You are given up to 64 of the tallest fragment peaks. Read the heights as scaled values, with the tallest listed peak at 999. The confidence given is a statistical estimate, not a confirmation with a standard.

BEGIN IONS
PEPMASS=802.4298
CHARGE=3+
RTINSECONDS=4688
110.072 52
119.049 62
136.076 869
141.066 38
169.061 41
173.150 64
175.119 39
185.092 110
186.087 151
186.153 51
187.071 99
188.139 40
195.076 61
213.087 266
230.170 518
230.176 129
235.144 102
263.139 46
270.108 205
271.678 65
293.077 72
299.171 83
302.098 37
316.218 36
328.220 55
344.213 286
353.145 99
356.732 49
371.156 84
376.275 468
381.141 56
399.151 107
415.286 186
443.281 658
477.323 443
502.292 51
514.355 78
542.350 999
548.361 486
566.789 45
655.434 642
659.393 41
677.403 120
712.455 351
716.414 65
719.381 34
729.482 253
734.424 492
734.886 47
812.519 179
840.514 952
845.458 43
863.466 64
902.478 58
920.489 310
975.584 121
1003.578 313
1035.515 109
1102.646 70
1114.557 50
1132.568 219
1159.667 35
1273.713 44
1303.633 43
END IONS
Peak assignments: y1 = 376.28; y2 = 477.32; y3 = 548.36; y4 = 677.40; y5 = 734.42; y6 = 863.47; y7 = 920.49; y8 = 1035.52; y9 = 1132.57; y9^2 = 566.79; y11 = 1303.63; b1 = 344.21; b2 = 443.28; b3 = 542.35; b4 = 655.43; b5 = 712.46; b6 = 840.51; b7 = 1003.58; b8 = 1102.65; b9 = 1159.67; b10 = 1273.71; y4-H2O = 659.39; y5-H2O = 716.41; y6-H2O = 845.46; y7-H2O = 902.48; y9-H2O = 1114.56; a1 = 316.22; a2 = 415.29; a3 = 514.36; a6 = 812.52; a7 = 975.58; GE-H2O internal = 169.06; PD-CO internal = 185.09; GQ internal = 186.09; GE internal = 187.07; PD internal = 213.09; YV-CO internal = 235.14; YV internal = 263.14; PDG internal = 270.11; LGQ internal = 299.17; DGE internal = 302.10; PDGE internal = 399.15; imm(Y) = 136.08; tag ion = 230.17
Best match: (tmt)-NVVLGQYVGNPDGEGEATK(tmt) 99%
Precursor error: +1.5 ppm
Cleavages seen: 18 of 18
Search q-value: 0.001
Protein match: Glucose-6-phosphate 1-dehydrogenase (G6PD, P11413)
Residues: 302-320
Species: Homo sapiens
Measured neutral mass: 2404.268 Da

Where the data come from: Sample organism: Homo sapiens. Experimental condition: run type: fraction series; material: cells; fraction: 3. Proteolysis: trypsin. The fragmentation method was HCD, and the measurements were made on Q Exactive HF.